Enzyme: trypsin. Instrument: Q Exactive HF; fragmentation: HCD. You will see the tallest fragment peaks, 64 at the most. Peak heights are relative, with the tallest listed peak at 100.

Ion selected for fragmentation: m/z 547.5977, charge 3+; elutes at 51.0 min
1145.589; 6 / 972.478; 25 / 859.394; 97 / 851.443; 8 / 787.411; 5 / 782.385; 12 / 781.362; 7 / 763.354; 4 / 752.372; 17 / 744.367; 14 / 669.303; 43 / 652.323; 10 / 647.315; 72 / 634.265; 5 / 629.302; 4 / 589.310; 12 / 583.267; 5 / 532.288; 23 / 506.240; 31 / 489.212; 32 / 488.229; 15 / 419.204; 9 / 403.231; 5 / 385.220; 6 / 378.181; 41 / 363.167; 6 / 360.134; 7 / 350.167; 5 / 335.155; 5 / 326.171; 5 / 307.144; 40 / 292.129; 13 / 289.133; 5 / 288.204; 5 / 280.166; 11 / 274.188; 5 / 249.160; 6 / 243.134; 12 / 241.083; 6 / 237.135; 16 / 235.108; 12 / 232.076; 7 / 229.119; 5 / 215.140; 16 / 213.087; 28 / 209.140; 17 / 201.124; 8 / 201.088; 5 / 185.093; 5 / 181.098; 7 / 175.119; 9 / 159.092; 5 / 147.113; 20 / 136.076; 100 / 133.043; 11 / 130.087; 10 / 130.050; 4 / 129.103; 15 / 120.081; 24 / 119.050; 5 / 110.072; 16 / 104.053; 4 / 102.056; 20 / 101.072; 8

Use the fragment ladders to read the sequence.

The precursor ion at m/z 547.5977 carries charge 3+, so its neutral mass is 1639.771 Da.

From the C-terminus, the y series, with water plus one proton (19.018) as its origin:
y1 147.113: +128.095 = K
y2 307.144: +160.031 = C(+57.02)
y3 378.181: +71.037 = A
y4 506.240: +128.059 = Q
y5 669.303: +163.063 = Y
y6 782.385: +113.082 = L/I
The gap from the last y ion to the whole peptide (MH+) is 858.39, which corresponds to a gap, not read here

From a start of one proton (1.007), the b ions read from the N-terminal end:
b? 419.204: +418.197 = a gap, not read here
b? 532.288: +113.084 = L/I
b? 647.315: +115.027 = D
b? 744.367: +97.052 = P
b? 859.394: +115.027 = D
b? 972.478: +113.084 = L/I

Result: [418.197 Da]LDPDLYQAC(+57.02)K, incomplete where a mass is shown. Mass does not tell L from I, so L stands for either.

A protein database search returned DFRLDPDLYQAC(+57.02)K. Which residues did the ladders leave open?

418.197: DFR, 418.196 by calculation
Whole peptide: calculated 1639.766 Da, measured 1639.771.

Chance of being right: 0.99
Marked peaks: immonium Q = 101.072, immonium F = 120.081, y1-H2O = 129.103, y1-NH3 = 130.087, immonium C(cam) = 133.043, immonium Y = 136.076, y1 = 147.113, internal DP-CO = 185.093, internal LD-CO = 201.124, internal DP = 213.087, internal LD = 229.119, internal AC(+57.02) = 232.076, a2 = 235.108, y2-H2O = 289.133, internal YQ = 292.129, y2 = 307.144, internal LDP = 326.171, y5²⁺ = 335.155, internal QAC(+57.02) = 360.134, internal YQA = 363.167, y3 = 378.181, internal RLD = 385.220, b3 = 419.204, y4-H2O = 488.229, y4-NH3 = 489.212, y4 = 506.240, b4 = 532.288, b5-H2O = 629.302, b5 = 647.315, y5 = 669.303, b6 = 744.367, y6 = 782.385, b7 = 859.394, b8 = 972.478